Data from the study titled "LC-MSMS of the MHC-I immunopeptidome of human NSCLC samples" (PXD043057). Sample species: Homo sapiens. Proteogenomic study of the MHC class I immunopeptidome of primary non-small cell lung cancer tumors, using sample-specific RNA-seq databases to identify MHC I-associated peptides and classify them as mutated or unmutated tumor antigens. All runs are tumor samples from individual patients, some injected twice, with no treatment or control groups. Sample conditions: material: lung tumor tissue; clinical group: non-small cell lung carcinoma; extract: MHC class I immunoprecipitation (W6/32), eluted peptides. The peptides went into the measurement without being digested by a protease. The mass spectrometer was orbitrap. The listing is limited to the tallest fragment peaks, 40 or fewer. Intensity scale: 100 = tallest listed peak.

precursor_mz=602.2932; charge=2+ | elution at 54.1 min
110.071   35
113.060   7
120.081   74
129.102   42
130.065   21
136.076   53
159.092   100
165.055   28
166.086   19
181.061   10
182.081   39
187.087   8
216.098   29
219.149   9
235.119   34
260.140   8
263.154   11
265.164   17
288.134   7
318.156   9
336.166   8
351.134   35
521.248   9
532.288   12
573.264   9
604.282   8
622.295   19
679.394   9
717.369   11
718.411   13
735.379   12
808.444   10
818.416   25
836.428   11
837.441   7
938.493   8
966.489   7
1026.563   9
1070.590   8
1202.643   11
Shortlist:
1. SQAPHTITWY - almost certain
Elemental formula: C56H78N14O16 | Theoretical neutral mass: 1202.5720 Da | Matched intensity: 52% | Backbone bonds with an ion: 6 of 9 | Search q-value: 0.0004 | Protein match: Basement membrane-specific heparan sulfate proteoglycan core protein (HSPG2, P98160) | Organism: Homo sapiens | Order taken from the database: S1-Q2, A3-H5
Fragment assignments: 182.081 (y1 +Y), 216.098 (b2 +SQ), 521.248 (b5 +APH), 622.295 (b6 +T), 735.379 (b7 +I), 836.428 (b8 +T), 604.282 (b6-18), 717.369 (b7-18), 818.416 (b8-18), 235.119 (int. PH), 260.140 (int. TW-28), 288.134 (int. TW), 318.156 (int. PHT-18), 336.166 (int. PHT), 110.071 (H immonium), 136.076 (Y immonium), 159.092 (W immonium)